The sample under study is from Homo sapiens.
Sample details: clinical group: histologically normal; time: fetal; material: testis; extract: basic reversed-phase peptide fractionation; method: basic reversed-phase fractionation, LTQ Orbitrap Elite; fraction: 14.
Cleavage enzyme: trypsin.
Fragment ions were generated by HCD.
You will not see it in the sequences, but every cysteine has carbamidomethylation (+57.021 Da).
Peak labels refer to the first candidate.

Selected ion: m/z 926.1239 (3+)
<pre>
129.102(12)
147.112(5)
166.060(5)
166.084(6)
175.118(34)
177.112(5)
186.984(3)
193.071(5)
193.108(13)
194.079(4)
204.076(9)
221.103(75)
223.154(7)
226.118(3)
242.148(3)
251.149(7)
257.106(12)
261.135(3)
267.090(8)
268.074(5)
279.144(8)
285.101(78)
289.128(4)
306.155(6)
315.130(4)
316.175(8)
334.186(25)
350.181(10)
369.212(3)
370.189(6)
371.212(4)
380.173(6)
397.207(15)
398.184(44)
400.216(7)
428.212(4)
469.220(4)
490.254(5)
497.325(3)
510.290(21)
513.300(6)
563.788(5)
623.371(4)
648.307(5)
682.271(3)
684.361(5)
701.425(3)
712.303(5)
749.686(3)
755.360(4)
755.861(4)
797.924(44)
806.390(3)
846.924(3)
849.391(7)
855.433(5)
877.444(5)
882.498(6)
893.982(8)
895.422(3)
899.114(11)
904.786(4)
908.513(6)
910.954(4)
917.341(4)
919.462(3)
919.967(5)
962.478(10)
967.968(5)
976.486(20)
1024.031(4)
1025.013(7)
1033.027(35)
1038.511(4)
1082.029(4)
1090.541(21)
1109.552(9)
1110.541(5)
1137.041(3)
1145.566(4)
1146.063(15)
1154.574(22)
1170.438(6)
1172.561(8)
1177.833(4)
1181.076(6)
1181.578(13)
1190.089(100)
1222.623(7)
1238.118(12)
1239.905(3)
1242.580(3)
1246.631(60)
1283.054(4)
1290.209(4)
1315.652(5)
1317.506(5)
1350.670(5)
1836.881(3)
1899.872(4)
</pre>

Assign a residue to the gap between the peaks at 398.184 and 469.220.
The spacing comes out at 71.036. That corresponds to alanine (A), residue mass 71.037.

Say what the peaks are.
y1 (175.118) | y8^2 (490.254) | y9^2 (563.788) | y11^2 (684.361) | y13^2 (797.924) | y14^2 (855.433) | y15^2 (919.462) | y16^2 (976.486) | y17^2 (1033.027) | y18^2 (1090.541) | y19^2 (1154.574) | y20^2 (1190.089) | y21^2 (1246.631) | b2 (285.101) | b3 (398.184) | b4 (469.220) | b6 (712.303) | y3-NH3 (371.212) | y7-NH3 (849.391) | y8-NH3 (962.478) | y9-NH3 (1109.552) | y10-NH3 (1222.623) | y14-NH3^2 (846.924) | y15-NH3^2 (910.954) | y16-NH3^2 (967.968) | y17-H2O^2 (1024.031) | y18-NH3^2 (1082.029) | y19-H2O^2 (1145.566) | y19-NH3^2 (1146.063) | y20-H2O^2 (1181.076) | y20-NH3^2 (1181.578) | y21-NH3^2 (1238.118) | b2-CH4SO (221.103) | b2-H2O (267.090) | b3-CH4SO (334.186) | b3-H2O (380.173) | b6-CH4SO (648.307) | a2 (257.106) | a3 (370.189) | precursor-CH4SO^3 (904.786) | HI-CO internal (223.154) | LQ internal (242.148) | HI internal (251.149) | AQD internal (315.130) | IAQD internal (428.212) | y15^2 iso1 (919.967)

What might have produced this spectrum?
M[Oxidation]HIAQDINQDNLQLFLNSYNGRR [0.99]

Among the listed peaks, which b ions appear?
b2, b3, b4 and b6.

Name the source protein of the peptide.
Protein NDRG3 (NDRG3, Q9UGV2), residues 211 to 233.